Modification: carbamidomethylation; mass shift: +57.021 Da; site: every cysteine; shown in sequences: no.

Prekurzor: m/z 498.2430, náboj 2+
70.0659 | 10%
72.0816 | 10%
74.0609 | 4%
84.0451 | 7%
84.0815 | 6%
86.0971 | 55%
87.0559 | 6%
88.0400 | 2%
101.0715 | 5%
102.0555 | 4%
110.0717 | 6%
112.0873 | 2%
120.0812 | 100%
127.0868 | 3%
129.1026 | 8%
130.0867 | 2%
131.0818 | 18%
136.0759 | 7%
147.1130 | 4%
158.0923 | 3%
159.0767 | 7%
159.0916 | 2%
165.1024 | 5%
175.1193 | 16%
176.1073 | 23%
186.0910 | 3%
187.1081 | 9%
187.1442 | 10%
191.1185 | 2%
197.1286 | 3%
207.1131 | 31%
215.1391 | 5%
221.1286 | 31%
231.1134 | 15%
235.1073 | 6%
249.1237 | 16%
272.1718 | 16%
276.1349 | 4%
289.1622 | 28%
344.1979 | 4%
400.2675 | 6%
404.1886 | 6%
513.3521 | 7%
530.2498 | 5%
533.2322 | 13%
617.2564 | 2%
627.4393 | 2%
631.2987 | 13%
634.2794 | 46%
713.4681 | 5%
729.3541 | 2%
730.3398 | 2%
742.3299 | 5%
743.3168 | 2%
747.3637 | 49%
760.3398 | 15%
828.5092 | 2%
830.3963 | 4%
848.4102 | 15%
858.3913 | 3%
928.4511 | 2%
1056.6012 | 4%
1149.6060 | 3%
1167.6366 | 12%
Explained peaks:
y1	175.1193
y2	289.1622
y3	404.1886
y4	533.2322
y5	634.2794
y6	747.3637
y7	848.4102
b2	249.1237
y1-NH3	158.0923
y5-NH3	617.2564
y6-H2O	729.3541
y6-NH3	730.3398
y7-H2O	830.3963
b2-H2O	231.1134
b3-H2O	344.1979
a2	221.1286
internal TL-CO	187.1442
internal TL-H2O	197.1286
internal TL	215.1391
imm. T	74.0609
imm. E-H2O	84.0451
imm. L/I	86.0971
imm. N	87.0559
imm. D	88.0400
imm. E	102.0555
imm. R-NH3	112.0873
imm. F	120.0812
Top candidate: FTLTEDNR [0.99]
Elemental formula: C42H66N12O16
Calculated monoisotopic mass: 994.4720 Da
Share of listed intensity explained: 62%
Bond coverage: 7 of 7
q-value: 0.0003
Precursor neutral mass: 994.471 Da
Residues whose order the peaks leave open: none

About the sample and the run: Sample from Enterobacter cloacae. Sample details: strain: ATCC 23355; material: cell lysate; extract: streptavidin enrichment of click-labelled proteins. Digestion protease: trypsin. Measured on Q Exactive Plus. Fragments with a clear isotope pattern were recalculated as singly charged ions.